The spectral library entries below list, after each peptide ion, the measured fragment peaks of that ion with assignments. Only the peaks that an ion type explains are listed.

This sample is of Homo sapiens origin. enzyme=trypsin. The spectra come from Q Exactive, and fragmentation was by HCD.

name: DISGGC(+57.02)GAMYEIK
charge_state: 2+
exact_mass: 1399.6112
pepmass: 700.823
peaks:
- mz: 102.056
  intensity: 130
  ion: "immonium E"
- mz: 104.054
  intensity: 76
  ion: "immonium M"
- mz: 129.104
  intensity: 481
  ion: "y1-H2O"
- mz: 130.088
  intensity: 158
  ion: "y1-NH3"
- mz: 133.044
  intensity: 64
  ion: "immonium C(cam)"
- mz: 136.077
  intensity: 310
  ion: "immonium Y"
- mz: 147.115
  intensity: 402
  ion: "y1"
- mz: 201.126
  intensity: 1000
  ion: "a2"
- mz: 202.086
  intensity: 134
  ion: "int. SGG"
- mz: 229.122
  intensity: 289
  ion: "b2"
- mz: 260.198
  intensity: 158
  ion: "y2"
- mz: 315.171
  intensity: 96
  ion: "int. ISGG"
- mz: 389.241
  intensity: 72
  ion: "y3"
- mz: 754.383
  intensity: 65
  ion: "y6"
- mz: 811.408
  intensity: 322
  ion: "y7"
- mz: 971.433
  intensity: 116
  ion: "y8"
- mz: 1028.465
  intensity: 105
  ion: "y9"
- mz: 1085.485
  intensity: 172
  ion: "y10"
- mz: 1172.533
  intensity: 331
  ion: "y11"
Probability: 99%